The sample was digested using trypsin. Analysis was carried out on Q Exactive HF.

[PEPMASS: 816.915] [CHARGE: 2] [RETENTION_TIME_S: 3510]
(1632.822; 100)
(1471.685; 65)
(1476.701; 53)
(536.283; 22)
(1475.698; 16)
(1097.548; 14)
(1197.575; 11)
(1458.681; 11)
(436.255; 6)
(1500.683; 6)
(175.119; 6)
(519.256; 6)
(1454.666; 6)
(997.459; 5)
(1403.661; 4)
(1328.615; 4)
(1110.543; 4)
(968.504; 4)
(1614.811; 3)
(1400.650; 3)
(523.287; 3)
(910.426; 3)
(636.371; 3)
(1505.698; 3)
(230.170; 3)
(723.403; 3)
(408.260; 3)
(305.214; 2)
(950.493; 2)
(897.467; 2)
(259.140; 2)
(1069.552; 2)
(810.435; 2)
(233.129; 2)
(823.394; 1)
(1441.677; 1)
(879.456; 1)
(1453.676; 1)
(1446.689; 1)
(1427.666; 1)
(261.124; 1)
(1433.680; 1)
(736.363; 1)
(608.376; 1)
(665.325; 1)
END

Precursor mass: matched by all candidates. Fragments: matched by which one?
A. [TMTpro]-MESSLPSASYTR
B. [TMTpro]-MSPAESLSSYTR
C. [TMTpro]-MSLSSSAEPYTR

The answer is C. Tally of matched b and y ions: 3 for A, 5 for B and 17 for C.

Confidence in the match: near certain, 99%
Labelled peaks: 175.119 y1+, 259.140 y2-NH3+, 305.214 whole tag, 408.260 a1+, 436.255 b1+, 519.256 y4-NH3+, 523.287 b2+, 536.283 y4+, 608.376 a3+, 636.371 b3+, 665.325 y5+, 723.403 b4+, 736.363 y6+, 810.435 b5+, 823.394 y7+, 879.456 b6-H2O+, 897.467 b6+, 910.426 y8+, 950.493 b7-H2O+, 968.504 b7+, 997.459 y9+, 1069.552 a8+, 1097.548 b8+, 1110.543 y10+, 1197.575 y11+, 1632.822 parent+